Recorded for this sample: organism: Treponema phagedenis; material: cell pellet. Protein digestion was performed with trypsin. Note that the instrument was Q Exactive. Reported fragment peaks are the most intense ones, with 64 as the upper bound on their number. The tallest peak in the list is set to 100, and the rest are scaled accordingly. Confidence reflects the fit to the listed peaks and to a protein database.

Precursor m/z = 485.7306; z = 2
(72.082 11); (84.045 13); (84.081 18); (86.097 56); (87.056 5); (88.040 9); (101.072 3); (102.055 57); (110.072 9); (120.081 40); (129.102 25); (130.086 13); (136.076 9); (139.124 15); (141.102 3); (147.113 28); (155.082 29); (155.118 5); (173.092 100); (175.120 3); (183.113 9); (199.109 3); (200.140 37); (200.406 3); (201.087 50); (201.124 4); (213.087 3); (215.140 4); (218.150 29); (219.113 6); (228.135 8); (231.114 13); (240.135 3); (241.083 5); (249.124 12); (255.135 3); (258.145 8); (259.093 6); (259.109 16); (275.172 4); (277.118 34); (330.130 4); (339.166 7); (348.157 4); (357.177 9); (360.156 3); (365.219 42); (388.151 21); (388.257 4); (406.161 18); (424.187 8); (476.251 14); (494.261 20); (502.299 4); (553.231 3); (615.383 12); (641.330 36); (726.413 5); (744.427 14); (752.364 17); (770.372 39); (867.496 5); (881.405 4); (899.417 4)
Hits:
#1 AEEFEFAK | 99%
Error: +2.4 ppm
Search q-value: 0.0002
Protein: Uncharacterized protein (FUT82_10830, A0A0B7GVH1)
Neutral mass: 969.447 Da
Stretches of unproven order: none
Annotated peaks:
imm(E-18) 84.045
imm(K-17) 84.081
imm(E) 102.055
imm(F) 120.081
y1-18 129.102
y1-17 130.086
y1 147.113
a2 173.092
y2-18 200.140
b2 201.087
y2-17 201.124
y2 218.150
int. FA 219.113
int. EE-18 241.083
int. EF-28 249.124
int. EE 259.093
int. EF-18 259.109
int. EF 277.118
b3 330.130
int. EFA 348.157
y3 365.219
int. EEF-18 388.151
int. EEF 406.161
int. FEF 424.187
y4-18 476.251
y4 494.261
int. EFEF 553.231
y5 641.330
y6-18 752.364
y6 770.372
y7-18 881.405
y7 899.417
Likely also present: NLELNLQK, charge 2, m/z 486.28; its peaks: b2 228.135, y2 275.172, b3 357.177, y3 388.257, y4 502.299, y5 615.383, y6 744.427